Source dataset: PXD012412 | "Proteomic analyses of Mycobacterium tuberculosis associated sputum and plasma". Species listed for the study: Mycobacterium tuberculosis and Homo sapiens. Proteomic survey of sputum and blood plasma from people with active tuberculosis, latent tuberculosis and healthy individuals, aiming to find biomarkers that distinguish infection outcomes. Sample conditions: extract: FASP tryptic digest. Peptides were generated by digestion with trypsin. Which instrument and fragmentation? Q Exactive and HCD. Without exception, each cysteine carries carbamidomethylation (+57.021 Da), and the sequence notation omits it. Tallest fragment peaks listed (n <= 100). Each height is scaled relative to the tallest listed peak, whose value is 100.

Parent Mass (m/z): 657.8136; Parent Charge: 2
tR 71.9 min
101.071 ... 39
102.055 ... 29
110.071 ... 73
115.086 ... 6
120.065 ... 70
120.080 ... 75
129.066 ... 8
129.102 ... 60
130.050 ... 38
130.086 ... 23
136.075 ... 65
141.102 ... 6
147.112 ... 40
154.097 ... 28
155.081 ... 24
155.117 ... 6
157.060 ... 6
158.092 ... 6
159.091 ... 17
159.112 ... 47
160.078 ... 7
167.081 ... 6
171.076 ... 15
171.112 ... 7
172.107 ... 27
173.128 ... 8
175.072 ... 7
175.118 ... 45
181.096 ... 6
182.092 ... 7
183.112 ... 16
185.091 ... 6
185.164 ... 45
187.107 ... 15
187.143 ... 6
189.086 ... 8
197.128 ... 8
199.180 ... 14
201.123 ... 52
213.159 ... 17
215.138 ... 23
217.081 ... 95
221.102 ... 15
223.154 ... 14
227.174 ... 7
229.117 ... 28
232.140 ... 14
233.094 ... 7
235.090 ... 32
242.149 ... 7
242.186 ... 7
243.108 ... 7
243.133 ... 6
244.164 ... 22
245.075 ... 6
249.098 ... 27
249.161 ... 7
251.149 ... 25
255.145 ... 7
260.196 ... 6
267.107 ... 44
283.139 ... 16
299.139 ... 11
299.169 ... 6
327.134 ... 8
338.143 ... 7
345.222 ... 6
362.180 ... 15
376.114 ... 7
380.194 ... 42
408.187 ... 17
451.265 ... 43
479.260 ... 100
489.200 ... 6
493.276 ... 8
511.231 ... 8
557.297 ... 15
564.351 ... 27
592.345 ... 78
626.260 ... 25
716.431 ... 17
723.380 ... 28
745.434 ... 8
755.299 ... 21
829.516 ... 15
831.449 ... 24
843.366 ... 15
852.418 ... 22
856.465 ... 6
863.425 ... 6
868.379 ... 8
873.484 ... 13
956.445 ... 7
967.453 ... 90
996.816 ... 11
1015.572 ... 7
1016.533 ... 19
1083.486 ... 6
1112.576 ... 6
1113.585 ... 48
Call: VIEHIMEDLDT (confidence 0.99)
Modifications: none | Precursor error: -3.6 ppm | Matched intensity: 38% | Cleavages seen: 8 of 10 | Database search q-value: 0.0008 | Species: Homo sapiens | Measured neutral mass: 1313.613 Da | Residues whose order the peaks leave open: V1-I2, E3-H4
Fragment matches: {"102.06": "y1-H2O", "110.07": "immonium H", "120.07": "y1", "185.16": "a2", "213.16": "b2", "217.08": "y2-H2O", "235.09": "y2", "362.18": "IEH-H2O internal", "376.11": "MED internal", "380.19": "IEH internal", "451.27": "a4", "479.26": "b4", "489.20": "IMED internal", "493.28": "IEHI internal", "511.23": "EHIM internal", "564.35": "a5", "592.35": "b5", "723.38": "b6", "852.42": "b7", "967.45": "b8"}